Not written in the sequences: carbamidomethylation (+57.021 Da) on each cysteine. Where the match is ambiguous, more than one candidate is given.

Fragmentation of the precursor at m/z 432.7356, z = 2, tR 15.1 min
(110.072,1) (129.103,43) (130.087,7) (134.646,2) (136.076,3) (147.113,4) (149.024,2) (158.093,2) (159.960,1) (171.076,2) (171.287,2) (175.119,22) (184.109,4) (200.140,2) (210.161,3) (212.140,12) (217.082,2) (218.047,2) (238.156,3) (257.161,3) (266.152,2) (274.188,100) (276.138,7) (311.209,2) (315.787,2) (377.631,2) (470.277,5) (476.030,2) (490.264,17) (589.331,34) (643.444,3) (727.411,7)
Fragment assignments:
274.188 y2
589.331 y5
175.119 y1
490.264 y4
212.140 b2-CH4SO
276.138 b2
257.161 y2-NH3
311.209 b3-CH4SO
158.093 y1-NH3
217.082 internal TD
Leading candidate: M[Oxidation]KVTDVR
Estimated confidence: 0.95
Competing matches: none close
Formula: C35H65N11O12S; Theoretical neutral mass: 863.4535 Da; Share of listed intensity explained: 66%; Bond coverage: 4 of 6; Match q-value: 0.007; Source protein: Putative septation protein SpoVG (spoVG, A0A0B7GSD7); Precursor neutral mass: 863.457 Da; Order not fixed by the main ion series: M1-K2, T4-D5

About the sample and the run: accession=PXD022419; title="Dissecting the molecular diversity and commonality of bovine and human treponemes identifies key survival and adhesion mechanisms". Experimental condition: material: cell pellet. Peptides were produced with trypsin as the protease. Spectra from Q Exactive.